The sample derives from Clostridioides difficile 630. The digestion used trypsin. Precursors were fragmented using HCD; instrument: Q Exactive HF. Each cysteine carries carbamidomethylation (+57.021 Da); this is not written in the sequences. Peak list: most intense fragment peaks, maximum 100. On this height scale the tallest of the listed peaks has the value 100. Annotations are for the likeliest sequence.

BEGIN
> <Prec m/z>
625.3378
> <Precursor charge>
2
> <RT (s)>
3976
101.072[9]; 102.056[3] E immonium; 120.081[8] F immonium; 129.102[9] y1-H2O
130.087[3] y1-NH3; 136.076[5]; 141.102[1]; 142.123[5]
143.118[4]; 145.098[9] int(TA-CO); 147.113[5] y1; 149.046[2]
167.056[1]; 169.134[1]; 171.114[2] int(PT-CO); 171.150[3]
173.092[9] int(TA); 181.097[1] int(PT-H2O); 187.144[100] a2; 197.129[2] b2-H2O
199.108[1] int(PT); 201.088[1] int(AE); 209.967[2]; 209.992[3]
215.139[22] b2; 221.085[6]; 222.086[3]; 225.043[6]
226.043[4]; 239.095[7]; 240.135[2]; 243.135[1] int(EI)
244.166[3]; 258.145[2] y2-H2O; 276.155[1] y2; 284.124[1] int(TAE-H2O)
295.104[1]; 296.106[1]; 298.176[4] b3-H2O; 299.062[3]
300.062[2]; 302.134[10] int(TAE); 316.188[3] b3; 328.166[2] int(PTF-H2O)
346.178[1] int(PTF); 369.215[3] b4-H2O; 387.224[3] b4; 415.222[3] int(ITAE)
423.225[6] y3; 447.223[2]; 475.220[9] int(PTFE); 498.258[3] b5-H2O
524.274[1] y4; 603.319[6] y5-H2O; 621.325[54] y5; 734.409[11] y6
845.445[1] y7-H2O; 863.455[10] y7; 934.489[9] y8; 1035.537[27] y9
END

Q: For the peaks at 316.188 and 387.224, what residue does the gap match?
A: Measured gap 71.036 versus residue mass 71.037: a match to alanine (A).

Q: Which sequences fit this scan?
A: TITAEIPTFEK, confident, 99%

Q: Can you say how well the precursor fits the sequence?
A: The computed m/z is 625.3374; the error is therefore +0.7 ppm.

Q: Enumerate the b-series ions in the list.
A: b2, b3 and b4.

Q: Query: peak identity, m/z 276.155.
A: m/z 276.155, ion y2, the last 2 residues (EK), charge 1+.